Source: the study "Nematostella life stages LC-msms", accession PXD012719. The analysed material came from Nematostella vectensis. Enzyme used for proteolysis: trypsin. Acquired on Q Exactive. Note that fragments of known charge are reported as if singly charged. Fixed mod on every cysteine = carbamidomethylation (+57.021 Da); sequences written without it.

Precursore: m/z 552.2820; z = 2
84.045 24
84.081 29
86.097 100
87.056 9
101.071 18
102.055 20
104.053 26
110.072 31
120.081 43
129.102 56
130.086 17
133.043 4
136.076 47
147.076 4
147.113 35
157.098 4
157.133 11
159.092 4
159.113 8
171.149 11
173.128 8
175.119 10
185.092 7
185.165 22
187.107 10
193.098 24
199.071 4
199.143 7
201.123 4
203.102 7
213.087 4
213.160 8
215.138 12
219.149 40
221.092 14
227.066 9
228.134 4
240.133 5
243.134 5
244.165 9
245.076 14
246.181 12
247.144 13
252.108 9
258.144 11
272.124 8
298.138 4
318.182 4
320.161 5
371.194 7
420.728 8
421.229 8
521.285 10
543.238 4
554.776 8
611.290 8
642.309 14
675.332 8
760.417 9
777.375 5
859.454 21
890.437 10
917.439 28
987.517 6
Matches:
1. EDVNTIADVK [90%]
Elemental formula: C46H78N12O19
Calculated mass: 1102.5506 Da
Intensity explained: 35%
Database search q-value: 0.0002
Protein match: Nostrin (NEMVEDRAFT_v1g163904, A7RXM7)
Location: 263-272
Order not shown by the fragments: E1-D2, N4-D8
Annotation: imm(L/I) (86.097), y1-18 (129.102), y1 (147.113), imm(K-17) (84.081), imm(E-18) (84.045), a1 (102.055), y1-17 (130.086), b2 (245.076), y2 (246.181), y7 (760.417), imm(N) (87.056), b2-18 (227.066)